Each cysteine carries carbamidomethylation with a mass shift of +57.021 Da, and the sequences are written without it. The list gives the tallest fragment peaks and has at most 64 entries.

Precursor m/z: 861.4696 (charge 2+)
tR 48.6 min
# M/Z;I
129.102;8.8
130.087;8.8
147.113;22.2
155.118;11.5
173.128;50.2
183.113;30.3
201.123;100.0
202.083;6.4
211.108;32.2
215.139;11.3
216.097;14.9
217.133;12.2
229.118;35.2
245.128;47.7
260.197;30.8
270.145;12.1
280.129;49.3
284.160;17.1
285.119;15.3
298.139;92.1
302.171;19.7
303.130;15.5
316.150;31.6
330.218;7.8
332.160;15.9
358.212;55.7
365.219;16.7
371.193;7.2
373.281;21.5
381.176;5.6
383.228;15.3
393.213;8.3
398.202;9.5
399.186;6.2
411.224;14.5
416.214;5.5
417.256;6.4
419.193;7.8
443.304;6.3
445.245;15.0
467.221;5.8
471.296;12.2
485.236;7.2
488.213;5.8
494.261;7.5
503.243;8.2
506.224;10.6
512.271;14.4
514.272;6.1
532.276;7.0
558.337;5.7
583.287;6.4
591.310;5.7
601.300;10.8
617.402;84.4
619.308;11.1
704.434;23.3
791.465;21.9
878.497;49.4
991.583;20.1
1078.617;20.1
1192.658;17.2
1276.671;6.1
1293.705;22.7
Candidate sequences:
#1 EVSITNSLSSSPFIIK: near certain
PTMs: none
Error: -0.0 ppm
Matched intensity: 74%
Bond coverage: 13 of 15
Precursor neutral mass: 1720.925 Da
Residues the ladder does not order: E1-V2, P12-F13
Fragment annotation:
a(2)	201.123
b(3)-H2O	298.139
y(5)	617.402
internal PFI	358.212
y(8)	878.497
internal PF	245.128
b(2)	229.118
b(2)-H2O	211.108
b(3)	316.150
y(2)	260.197
y(6)	704.434
y(12)	1293.705
y(1)	147.113
y(7)	791.465
y(3)	373.281
y(10)	1078.617
y(9)	991.583
internal SIT	302.171
y(11)	1192.658
internal SIT-H2O	284.160
internal SPF	332.160
internal TNS	303.130
internal TNS-H2O	285.119
internal SPFI	445.245
internal TN	216.097
b(4)-H2O	411.224
b(5)-H2O	512.271
internal PF-CO	217.133
internal PFII	471.296
internal IT	215.139
y(1)-NH3	130.087
y(1)-H2O	129.102
internal SSPF	419.193
internal NS	202.083
y(12)-NH3	1276.671
internal SITN	416.214

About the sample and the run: Sample conditions: run type: standard. Fragmentation by HCD. The peptides are synthetic standards.